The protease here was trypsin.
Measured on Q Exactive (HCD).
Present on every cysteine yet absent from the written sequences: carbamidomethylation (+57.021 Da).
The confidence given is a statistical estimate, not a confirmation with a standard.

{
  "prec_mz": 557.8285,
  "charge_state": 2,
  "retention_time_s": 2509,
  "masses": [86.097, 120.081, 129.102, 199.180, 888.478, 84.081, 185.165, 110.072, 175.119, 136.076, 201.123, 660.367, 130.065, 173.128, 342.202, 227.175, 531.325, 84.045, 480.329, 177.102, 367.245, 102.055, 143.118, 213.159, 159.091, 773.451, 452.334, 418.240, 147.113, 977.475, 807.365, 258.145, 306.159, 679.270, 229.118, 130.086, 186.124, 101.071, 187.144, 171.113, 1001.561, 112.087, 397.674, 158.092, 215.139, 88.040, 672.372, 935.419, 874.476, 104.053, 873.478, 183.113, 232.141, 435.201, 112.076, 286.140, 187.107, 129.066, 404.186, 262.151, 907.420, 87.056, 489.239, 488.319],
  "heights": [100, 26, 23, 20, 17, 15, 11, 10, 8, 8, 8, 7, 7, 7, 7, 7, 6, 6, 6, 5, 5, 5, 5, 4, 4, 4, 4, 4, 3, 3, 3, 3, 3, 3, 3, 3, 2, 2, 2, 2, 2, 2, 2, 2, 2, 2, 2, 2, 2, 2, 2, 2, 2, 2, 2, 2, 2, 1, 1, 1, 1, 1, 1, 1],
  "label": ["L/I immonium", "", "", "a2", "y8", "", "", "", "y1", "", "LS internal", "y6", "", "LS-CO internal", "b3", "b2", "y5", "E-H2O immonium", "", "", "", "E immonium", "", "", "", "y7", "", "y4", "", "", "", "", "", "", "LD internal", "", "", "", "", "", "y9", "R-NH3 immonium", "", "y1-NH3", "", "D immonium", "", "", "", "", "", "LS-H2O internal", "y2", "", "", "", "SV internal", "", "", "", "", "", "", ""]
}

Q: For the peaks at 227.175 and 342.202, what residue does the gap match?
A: The difference is 115.027, which corresponds to aspartate (D), residue mass 115.027.

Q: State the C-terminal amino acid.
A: R (arginine).

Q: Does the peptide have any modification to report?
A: None to report.

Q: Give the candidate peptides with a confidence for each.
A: LLDIELSVGR, confident

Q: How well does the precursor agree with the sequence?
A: A theoretical m/z of 557.8270 puts the error at +2.8 ppm.

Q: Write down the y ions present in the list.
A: y1, y2, y4, y5, y6, y7, y8 and y9.

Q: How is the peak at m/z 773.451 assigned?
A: m/z: 773.451 | Ion: y7 | Description: the last 7 residues (IELSVGR), charge 1+